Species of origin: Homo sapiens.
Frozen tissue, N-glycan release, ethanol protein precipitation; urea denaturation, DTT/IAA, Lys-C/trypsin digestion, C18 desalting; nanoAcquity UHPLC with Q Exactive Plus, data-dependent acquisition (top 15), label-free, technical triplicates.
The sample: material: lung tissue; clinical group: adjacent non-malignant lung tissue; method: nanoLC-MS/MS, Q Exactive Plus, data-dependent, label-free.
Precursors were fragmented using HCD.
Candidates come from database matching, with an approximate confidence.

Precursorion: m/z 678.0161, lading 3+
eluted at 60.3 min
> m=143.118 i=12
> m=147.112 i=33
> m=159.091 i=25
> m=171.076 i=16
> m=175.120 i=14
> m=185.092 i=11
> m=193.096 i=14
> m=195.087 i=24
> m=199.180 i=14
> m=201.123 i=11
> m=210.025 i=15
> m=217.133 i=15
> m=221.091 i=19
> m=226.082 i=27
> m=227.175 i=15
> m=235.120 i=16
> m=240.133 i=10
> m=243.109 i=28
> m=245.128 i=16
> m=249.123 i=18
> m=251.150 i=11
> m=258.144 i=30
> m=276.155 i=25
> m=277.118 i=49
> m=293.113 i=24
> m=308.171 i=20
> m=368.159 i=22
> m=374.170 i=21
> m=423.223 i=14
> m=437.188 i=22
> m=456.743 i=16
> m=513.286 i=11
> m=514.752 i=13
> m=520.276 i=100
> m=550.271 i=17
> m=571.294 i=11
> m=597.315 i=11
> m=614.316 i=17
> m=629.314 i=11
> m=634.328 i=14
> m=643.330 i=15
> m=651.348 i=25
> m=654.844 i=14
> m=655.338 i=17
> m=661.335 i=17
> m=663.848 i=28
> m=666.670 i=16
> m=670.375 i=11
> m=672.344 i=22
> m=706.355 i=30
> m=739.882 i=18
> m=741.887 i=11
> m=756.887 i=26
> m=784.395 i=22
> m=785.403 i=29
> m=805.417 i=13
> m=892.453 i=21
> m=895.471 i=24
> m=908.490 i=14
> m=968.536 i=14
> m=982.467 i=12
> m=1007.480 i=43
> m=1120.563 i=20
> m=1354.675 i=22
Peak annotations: 147.112 is y1 +K; 276.155 is y2 +E; 423.223 is y3 +F; 520.276 is y4 +P; 706.355 is y5 +W; 805.417 is y6 +V; 892.453 is y7 +S; 1007.480 is y8 +D; 1120.563 is y9 +I; 629.314 is y10++ +H; 1354.675 is y11 +P; 741.887 is y12++ +K; 895.471 is y15++ +GHI; 597.315 is y15+++; 243.109 is b2 +NQ; 437.188 is b4 +GH; 550.271 is b5 +I; 456.743 is b8++ +KPH; 513.286 is b9++ +I; 614.316 is b11++ +DS; 663.848 is b12++ +V; 756.887 is b13++ +W; 258.144 is y2-H2O; 226.082 is b2-NH3; 661.335 is b6-NH3; 654.844 is b12-H2O++; 655.338 is b12-NH3++; 672.344 is precursor-NH3+++; 195.087 is int GH; 217.133 is int PF-CO; 235.120 is int PH; 245.128 is int PF; 249.123 is int FE-CO; 251.150 is int HI; 277.118 is int FE; 308.171 is int GHI; 374.170 is int PFE; 159.091 is imm W
Leading candidate: NQGHIKPHIDSVWPFEK [0.99]
Formula: C94H138N26O25
Monoisotopic mass: 2031.0326 Da
Share of listed intensity explained: 68%
Species: Homo sapiens
Precursor neutral mass: 2031.026 Da
Residues whose order the peaks leave open: N1-Q2, G3-H4